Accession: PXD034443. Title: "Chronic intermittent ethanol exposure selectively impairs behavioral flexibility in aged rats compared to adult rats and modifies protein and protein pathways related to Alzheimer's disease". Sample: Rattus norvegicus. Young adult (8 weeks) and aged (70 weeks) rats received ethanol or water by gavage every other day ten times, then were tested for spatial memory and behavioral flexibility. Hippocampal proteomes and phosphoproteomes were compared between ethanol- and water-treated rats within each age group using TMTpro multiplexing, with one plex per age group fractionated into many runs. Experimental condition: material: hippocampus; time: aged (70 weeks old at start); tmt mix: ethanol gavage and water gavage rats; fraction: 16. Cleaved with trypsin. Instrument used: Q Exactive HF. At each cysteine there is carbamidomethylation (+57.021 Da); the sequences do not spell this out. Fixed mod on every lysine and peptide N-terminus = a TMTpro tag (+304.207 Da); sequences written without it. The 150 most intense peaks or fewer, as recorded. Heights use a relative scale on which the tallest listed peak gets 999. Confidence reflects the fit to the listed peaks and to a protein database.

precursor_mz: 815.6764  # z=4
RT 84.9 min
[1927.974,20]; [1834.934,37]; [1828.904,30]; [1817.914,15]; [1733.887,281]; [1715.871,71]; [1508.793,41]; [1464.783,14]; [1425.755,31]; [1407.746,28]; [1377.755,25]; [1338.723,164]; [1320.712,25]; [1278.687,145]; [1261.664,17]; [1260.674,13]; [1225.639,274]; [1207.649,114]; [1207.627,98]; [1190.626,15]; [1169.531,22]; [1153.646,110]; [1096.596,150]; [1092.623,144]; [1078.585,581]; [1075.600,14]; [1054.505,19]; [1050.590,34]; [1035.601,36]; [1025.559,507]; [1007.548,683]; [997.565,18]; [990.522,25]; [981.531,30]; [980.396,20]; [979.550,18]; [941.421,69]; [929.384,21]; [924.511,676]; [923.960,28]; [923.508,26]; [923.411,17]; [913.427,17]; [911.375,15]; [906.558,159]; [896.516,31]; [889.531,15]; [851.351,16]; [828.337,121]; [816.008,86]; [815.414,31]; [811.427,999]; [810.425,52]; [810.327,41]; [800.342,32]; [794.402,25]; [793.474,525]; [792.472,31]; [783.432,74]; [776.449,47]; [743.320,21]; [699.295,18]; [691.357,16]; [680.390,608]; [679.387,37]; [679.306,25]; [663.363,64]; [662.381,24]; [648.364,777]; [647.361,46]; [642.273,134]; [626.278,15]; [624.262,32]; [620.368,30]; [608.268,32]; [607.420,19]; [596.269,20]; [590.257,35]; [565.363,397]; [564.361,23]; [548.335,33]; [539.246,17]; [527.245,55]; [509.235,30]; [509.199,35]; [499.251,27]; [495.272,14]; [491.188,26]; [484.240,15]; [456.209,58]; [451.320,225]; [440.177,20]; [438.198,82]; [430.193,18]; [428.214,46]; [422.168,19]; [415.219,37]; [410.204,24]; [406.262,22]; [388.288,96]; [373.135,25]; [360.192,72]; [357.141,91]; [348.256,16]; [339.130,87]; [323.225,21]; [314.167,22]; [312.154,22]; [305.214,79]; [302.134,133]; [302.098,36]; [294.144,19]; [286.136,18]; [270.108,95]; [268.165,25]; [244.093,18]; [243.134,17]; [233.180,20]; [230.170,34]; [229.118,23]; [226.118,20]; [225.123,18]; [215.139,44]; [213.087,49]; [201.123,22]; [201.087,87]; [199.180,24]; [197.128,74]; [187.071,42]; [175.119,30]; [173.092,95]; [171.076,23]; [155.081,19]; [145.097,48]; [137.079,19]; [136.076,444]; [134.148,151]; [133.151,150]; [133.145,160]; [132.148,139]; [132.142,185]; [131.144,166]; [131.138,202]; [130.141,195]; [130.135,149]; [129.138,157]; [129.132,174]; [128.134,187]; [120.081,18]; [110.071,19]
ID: TGNAYLTAELSTPDGSVADGEILDNK
How sure: 0.99
Lower-ranked matches: none in contention
Explained intensity: 83% | Protein: Tripartite motif-containing protein 2 (Trim2, D3ZQG6) | Residues: 360-385 | Protein's organism: Rattus norvegicus | Neutral mass: 3258.676 Da
Peak identities: 451.320 is y1; 565.363 is y2; 680.390 is y3; 793.474 is y4; 906.558 is y5; 1035.601 is y6; 1092.623 is y7; 1207.649 is y8; 1278.687 is y9; 1377.755 is y10; 1464.783 is y11; 1733.887 is y14; 1834.934 is y15; 406.262 is b1; 648.364 is b4; 811.427 is b5; 924.511 is b6; 1025.559 is b7; 1096.596 is b8; 1225.639 is b9; 1338.723 is b10; 1425.755 is b11; 548.335 is y2-NH3; 662.381 is y3-H2O; 663.363 is y3-NH3; 776.449 is y4-NH3; 889.531 is y5-NH3; 1075.600 is y7-NH3; 1190.626 is y8-NH3; 1260.674 is y9-H2O; 1261.664 is y9-NH3; 1715.871 is y14-H2O; 1817.914 is y15-NH3; 794.402 is b5-NH3; 1007.548 is b7-H2O; 1078.585 is b8-H2O; 1207.627 is b9-H2O; 1320.712 is b10-H2O; 1407.746 is b11-H2O; 1508.793 is b12-H2O; 620.368 is a4; 783.432 is a5; 896.516 is a6; 997.565 is a7; 145.097 is TA-CO internal; 155.081 is TA-H2O internal; 173.092 is TA internal; 187.071 is AD internal; 197.128 is LT-H2O internal; 201.087 is AE internal; 201.123 is LS internal; 213.087 is PD internal; 215.139 is LT internal; 225.123 is EL-H2O internal; 229.118 is LD internal; 243.134 is EL internal; 244.093 is ADG internal; 270.108 is PDG internal; 302.098 is DGE internal; 302.134 is TAE internal; 357.141 is PDGS internal; 373.135 is ADGE internal; 415.219 is LTAE internal; 456.209 is PDGSV internal; 527.245 is PDGSVA internal; 136.076 is immonium Y; 305.214 is intact tag; 128.134 is reporter; 129.132 is reporter; 129.138 is reporter; 130.135 is reporter; 130.141 is reporter; 131.138 is reporter; 131.144 is reporter; 132.142 is reporter; 132.148 is reporter; 133.145 is reporter; 133.151 is reporter; 134.148 is reporter; 137.079 is immonium Y+i